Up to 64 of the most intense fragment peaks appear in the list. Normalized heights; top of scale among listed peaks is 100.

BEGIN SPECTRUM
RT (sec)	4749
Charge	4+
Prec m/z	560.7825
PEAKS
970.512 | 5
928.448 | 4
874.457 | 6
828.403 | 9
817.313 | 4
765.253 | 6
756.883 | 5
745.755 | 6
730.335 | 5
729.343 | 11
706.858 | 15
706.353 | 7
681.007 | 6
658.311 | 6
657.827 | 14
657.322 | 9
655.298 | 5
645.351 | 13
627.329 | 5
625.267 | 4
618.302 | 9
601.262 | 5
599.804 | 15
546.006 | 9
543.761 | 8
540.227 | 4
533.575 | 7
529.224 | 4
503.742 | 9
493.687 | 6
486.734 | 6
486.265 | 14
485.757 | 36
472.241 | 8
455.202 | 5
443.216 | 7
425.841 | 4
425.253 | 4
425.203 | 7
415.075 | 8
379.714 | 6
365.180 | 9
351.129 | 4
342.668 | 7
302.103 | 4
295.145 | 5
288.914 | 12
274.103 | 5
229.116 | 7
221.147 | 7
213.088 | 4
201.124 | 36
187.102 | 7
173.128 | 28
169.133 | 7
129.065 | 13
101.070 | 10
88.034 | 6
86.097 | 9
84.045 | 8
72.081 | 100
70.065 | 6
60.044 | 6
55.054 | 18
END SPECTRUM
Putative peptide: TVVDGEQVVDLDPDIGYLHR [fairly high]
Modified residues: none
Molecular formula: C98H154N26O34
Mass error: -5.0 ppm
Share of listed intensity explained: 54%
Protein match: NADH dehydrogenase, subunit CD (Ubiquinone) (nuoCD, I3R386)
Taxon: Haloferax mediterranei
Assigned peaks: [(70.065, "P immonium"), (72.081, "V immonium"), (84.045, "E-H2O immonium"), (86.097, "L/I immonium"), (101.070, "Q immonium"), (173.128, "a2"), (201.124, "b2"), (213.088, "int(DP)"), (229.116, "int(DL)"), (379.714, "y6++"), (472.241, "b5"), (485.757, "y8++"), (599.804, "y10++"), (645.351, "y5"), (657.322, "y11++"), (657.827, "y11++ iso1"), (706.858, "y12++"), (729.343, "b7"), (828.403, "b8"), (970.512, "y8")]

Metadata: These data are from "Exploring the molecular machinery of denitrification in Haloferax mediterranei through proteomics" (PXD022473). Sample source (organism): Haloferax mediterranei ATCC 33500. Conditions of this sample: strain: R-4 (ATCC 33500); material: membrane fraction (detergent micelles); genotype: wild type; treatment: anaerobic with 50 mM nitrate (denitrifying); time: 6 days anaerobic incubation; medium: 20% salt water with 0.5% yeast extract; extract: Triton X-100 solubilised membrane proteins; method: reversed-phase peptide LC, positive ESI QTOF, Auto MS/MS. The protein sample was treated with trypsin for digestion. The fragmentation method was CID.